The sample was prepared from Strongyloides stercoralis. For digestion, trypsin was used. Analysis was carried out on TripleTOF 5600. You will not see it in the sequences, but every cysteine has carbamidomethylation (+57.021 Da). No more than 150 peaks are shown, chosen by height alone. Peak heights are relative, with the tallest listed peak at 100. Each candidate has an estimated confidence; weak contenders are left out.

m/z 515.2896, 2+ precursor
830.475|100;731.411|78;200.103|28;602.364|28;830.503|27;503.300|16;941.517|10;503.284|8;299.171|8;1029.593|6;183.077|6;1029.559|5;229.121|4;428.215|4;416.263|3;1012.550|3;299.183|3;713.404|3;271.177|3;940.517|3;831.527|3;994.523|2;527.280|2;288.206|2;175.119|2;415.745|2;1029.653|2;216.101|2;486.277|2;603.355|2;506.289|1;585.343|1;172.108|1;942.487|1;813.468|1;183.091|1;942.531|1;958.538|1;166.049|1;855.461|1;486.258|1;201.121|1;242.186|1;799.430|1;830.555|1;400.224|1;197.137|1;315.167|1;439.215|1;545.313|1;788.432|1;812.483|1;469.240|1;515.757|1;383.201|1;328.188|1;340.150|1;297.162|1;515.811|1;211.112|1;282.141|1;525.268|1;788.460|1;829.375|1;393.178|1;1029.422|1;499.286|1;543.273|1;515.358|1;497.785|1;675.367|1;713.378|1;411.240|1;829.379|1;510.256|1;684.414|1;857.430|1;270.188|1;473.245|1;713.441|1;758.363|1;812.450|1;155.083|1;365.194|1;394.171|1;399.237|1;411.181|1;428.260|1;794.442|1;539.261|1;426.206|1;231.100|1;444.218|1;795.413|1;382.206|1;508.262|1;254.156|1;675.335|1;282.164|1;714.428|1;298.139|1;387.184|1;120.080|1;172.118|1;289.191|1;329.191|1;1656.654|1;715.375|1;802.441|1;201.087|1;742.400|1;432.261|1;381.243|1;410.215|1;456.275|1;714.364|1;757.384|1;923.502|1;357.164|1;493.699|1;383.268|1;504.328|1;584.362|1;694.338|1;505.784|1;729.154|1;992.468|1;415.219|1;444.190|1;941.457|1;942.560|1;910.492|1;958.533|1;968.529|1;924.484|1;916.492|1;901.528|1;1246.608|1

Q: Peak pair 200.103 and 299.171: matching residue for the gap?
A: Subtraction gives 99.068, which matches the residue mass of valine (V) (99.068).

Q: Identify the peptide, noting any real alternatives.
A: AQVEVSQIR
Match confidence: confident

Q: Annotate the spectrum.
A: 172.108 [a2], 175.119 [y1], 183.077 [b2-NH3], 200.103 [b2], 216.101 [internal-SQ], 229.121 [internal-VE], 271.177 [a3], 282.141 [b3-NH3], 288.206 [y2], 299.171 [b3], 315.167 [internal-VSQ], 328.188 [internal-VEV], 399.237 [y3-NH3], 411.181 [b4-NH3], 415.219 [internal-VEVS], 415.745 [y7^2+], 416.263 [y3], 428.215 [b4], 486.258 [y4-NH3], 499.286 [a5], 503.300 [y4], 506.289 [prec-H2O^2+], 510.256 [b5-NH3], 527.280 [b5], 584.362 [y5-H2O], 585.343 [y5-NH3], 602.364 [y5], 713.404 [y6-H2O], 731.411 [y6], 812.450 [y7-H2O], 830.475 [y7], 855.461 [b8], 940.517 [y8-H2O], 941.517 [y8-NH3], 958.538 [y8]

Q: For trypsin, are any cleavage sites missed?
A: There are none.

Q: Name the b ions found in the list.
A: b2, b3, b4, b5 and b8.

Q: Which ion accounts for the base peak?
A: You are looking at y7 at m/z 830.475, which corresponds to the last 7 residues (VEVSQIR), charge 1+.